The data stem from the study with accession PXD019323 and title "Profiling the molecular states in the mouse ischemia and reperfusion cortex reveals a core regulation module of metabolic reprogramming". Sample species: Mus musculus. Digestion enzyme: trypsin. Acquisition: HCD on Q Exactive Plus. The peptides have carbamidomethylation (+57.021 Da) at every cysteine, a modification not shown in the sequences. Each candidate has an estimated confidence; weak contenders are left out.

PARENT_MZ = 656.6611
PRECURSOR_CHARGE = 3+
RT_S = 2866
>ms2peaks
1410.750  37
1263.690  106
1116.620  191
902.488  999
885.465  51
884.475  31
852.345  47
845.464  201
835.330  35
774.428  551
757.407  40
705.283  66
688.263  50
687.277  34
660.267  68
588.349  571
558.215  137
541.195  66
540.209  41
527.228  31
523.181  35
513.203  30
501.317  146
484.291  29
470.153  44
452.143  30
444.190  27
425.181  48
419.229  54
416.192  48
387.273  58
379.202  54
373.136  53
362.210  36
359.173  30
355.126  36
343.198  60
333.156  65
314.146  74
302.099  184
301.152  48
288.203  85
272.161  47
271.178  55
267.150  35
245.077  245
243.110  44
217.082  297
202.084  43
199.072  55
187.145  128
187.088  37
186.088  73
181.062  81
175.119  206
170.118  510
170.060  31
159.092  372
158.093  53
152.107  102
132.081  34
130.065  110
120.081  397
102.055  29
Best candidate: DEGANAFFK(hib)GAWSNVLR
Probability: 90%
PTMs: hydroxyisobutyrylation on K9
Matched intensity: 81%
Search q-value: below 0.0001
Neutral mass: 1966.961 Da
Residues the ladder does not order: D1-E2, N5-A6
Fragment annotation: immonium E (102.06), immonium F (120.08), y1-17 (158.09), immonium W (159.09), y1 (175.12), internal AN (186.09), internal SN (202.08), a2 (217.08), internal GAN (243.11), b2 (245.08), y2-17 (271.18), internal K(hib)G (272.16), y2 (288.20), internal SNV (301.15), b3 (302.10), internal GANA (314.15), internal NAF (333.16), internal K(hib)GA (343.20), b4-18 (355.13), internal FK(hib) (362.21), b4 (373.14), y6-17^2+ (379.20), y3 (387.27), internal FK(hib)G (419.23), b5-17 (470.15), y4-17 (484.29), y4 (501.32), b6-18 (540.21), b6-17 (541.20), b6 (558.22), y5 (588.35), b7-18 (687.28), b7-17 (688.26), b7 (705.28), y6-17 (757.41), y6 (774.43), b8-17 (835.33), y7 (845.46), b8 (852.35), y8-18 (884.48), y8-17 (885.47), y8 (902.49), y9 (1116.62), y10 (1263.69), y11 (1410.75)